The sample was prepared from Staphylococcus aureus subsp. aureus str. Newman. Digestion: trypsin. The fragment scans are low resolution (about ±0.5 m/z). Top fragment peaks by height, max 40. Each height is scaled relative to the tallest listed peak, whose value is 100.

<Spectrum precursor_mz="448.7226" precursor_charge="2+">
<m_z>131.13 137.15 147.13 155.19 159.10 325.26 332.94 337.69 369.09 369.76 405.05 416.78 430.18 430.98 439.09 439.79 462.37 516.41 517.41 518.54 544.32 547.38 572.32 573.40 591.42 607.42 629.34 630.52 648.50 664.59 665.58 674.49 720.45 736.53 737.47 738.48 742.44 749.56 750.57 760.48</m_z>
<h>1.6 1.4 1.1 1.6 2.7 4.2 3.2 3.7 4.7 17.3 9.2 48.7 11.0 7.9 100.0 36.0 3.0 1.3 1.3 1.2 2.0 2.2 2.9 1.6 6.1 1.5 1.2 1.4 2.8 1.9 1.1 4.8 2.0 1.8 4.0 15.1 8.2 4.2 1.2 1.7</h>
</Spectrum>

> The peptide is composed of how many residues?
The peptide is 8 residues long.

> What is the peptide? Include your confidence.
SAM[Oxidation]EHGLK[Label:13C(6)15N(2)]
Match probability: 99%

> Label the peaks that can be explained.
155.19 y1
325.26 y3
462.37 y4
591.42 y5
738.48 y6
369.76 y6 2+
405.05 y7 2+
159.10 b2
572.32 b5
629.34 b6
742.44 b7
544.32 a5
439.79 precursor-H2O 2+

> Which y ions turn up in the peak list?
y1, y3, y4, y5, y6 and y7.

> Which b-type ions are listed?
b2, b5, b6 and b7.

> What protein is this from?
Small ribosomal subunit protein uS11 (rpsK, A6QJ67), residues 73 to 80.